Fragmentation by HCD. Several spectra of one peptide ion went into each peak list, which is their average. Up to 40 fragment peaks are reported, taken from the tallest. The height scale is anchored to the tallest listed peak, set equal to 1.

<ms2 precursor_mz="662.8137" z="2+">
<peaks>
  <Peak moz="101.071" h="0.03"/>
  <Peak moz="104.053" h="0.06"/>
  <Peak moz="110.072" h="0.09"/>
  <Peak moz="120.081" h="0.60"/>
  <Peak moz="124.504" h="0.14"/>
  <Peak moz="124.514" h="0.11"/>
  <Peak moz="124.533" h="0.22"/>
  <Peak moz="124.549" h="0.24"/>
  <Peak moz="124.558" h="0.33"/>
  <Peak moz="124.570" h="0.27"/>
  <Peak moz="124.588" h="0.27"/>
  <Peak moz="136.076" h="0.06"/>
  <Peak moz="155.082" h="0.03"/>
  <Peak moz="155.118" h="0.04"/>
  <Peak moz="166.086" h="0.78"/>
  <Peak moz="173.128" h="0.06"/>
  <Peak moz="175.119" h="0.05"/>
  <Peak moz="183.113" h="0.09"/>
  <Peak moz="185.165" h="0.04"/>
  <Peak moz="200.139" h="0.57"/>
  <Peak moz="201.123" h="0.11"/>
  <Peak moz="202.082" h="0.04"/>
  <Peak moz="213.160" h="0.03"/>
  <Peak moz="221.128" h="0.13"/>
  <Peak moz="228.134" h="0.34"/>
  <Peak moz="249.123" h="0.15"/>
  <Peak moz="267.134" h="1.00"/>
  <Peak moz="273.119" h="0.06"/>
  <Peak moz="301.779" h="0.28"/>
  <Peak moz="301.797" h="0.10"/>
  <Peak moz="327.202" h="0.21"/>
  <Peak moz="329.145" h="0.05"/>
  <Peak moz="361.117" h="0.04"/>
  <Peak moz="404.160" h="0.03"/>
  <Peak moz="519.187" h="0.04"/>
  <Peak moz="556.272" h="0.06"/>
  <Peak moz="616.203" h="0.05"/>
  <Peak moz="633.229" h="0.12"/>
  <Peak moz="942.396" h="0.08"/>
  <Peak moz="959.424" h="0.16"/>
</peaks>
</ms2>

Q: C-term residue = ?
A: Phenylalanine, i.e. F.

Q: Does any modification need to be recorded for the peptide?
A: No, there is none to report.

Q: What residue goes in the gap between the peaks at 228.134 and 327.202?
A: The peaks are 99.068 apart, matching valine (V) with residue mass 99.068.

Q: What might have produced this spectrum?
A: {"NLVNDMSNAVTF": "99%"}

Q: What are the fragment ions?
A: imm(M) = 104.05; imm(F) = 120.08; y1 = 166.09; internal-VT-CO = 173.13; internal-VT-H2O = 183.11; internal-LV-CO = 185.17; a2 = 200.14; internal-VT = 201.12; internal-SN = 202.08; internal-LV = 213.16; b2 = 228.13; y2-H2O = 249.12; y2 = 267.13; internal-SNA = 273.12; b3 = 327.20; internal-VND = 329.15; internal-NDM = 361.12; internal-MSNA = 404.16; b5 = 556.27; b9-NH3 = 942.40; b9 = 959.42